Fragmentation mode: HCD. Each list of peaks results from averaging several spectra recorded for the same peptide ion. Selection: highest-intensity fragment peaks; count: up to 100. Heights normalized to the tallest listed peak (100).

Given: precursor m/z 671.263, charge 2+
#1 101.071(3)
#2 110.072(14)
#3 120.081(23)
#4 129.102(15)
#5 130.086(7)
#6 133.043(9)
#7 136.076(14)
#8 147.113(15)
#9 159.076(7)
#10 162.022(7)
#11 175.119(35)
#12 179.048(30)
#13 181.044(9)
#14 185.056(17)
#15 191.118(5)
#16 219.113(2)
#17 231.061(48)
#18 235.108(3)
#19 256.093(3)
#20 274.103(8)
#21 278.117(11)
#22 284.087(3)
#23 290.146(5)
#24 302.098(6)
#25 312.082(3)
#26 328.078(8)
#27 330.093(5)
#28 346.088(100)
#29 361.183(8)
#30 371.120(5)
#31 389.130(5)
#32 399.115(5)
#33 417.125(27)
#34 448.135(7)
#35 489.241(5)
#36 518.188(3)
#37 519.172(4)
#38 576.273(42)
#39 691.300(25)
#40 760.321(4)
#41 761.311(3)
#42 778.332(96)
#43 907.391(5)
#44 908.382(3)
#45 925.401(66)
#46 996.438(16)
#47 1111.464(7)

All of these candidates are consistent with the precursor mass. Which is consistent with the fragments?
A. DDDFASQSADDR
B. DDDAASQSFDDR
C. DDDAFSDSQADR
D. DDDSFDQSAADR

C - DDDAFSDSQADR. Compare the matched b and y ions: 8 for A, 8 for B, 13 for C and 7 for D.

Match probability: 0.99
Ions assigned:
175.119,y1 +R
290.146,y2 +D
361.183,y3 +A
489.241,y4 +Q
576.273,y5 +S
691.300,y6 +D
778.332,y7 +S
925.401,y8 +F
996.438,y9 +A
1111.464,y10 +D
231.061,b2 +DD
346.088,b3 +D
417.125,b4 +A
760.321,y7-H2O
761.311,y7-NH3
907.391,y8-H2O
908.382,y8-NH3
328.078,b3-H2O
399.115,b4-H2O
389.130,a4
191.118,internal-AF-CO
219.113,internal-AF
235.108,internal-FS
302.098,internal-DDA
101.071,Q immonium
120.081,F immonium